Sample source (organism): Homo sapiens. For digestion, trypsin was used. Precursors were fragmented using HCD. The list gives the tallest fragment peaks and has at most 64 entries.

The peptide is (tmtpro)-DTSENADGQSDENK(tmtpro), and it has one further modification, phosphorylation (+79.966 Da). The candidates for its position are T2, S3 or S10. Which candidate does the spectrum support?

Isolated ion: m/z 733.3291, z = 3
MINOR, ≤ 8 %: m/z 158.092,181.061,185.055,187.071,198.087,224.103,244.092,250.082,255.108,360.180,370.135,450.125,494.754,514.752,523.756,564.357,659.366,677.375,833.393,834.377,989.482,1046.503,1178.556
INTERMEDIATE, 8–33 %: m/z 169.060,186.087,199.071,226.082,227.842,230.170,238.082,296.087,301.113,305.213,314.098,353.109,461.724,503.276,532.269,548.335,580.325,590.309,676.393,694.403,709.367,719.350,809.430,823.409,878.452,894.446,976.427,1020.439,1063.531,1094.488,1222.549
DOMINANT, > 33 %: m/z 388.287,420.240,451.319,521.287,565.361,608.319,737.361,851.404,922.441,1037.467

Assigned site S10: (tmtpro)-DTSENADGQS(ph)DENK(tmtpro). A modification at S10 accounts for b3 at 608.319, b4 at 737.361 and b5 at 851.404, whereas one at S3 does not. Localization to S10 is in line with b3 at 608.319, b4 at 737.361 and b5 at 851.404; localization to T2 is not.

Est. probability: 99%
Peak labels: internal NA-CO at 158.09, internal NA at 186.09, internal AD at 187.07, internal EN-H2O at 226.08, internal EN at 244.09, internal NAD at 301.11, tag ion at 305.21, b1 at 420.24, y1 at 451.32, b2-H2O at 503.28, b2 at 521.29, y7-H3PO4^2 at 532.27, y2-NH3 at 548.34, y2 at 565.36, a3 at 580.33, b3-H2O at 590.31, b3 at 608.32, y3-H2O at 676.39, y3-NH3 at 677.38, y3 at 694.40, a4 at 709.37, b4-H2O at 719.35, b4 at 737.36, y4 at 809.43, a5 at 823.41, b5-H2O at 833.39, b5-NH3 at 834.38, b5 at 851.40, y5-H3PO4 at 878.45, a6 at 894.45, b6 at 922.44, y5 at 976.43, b7-NH3 at 1020.44, b7 at 1037.47, y7-H3PO4 at 1063.53, b8 at 1094.49, y8-H3PO4 at 1178.56, b9 at 1222.55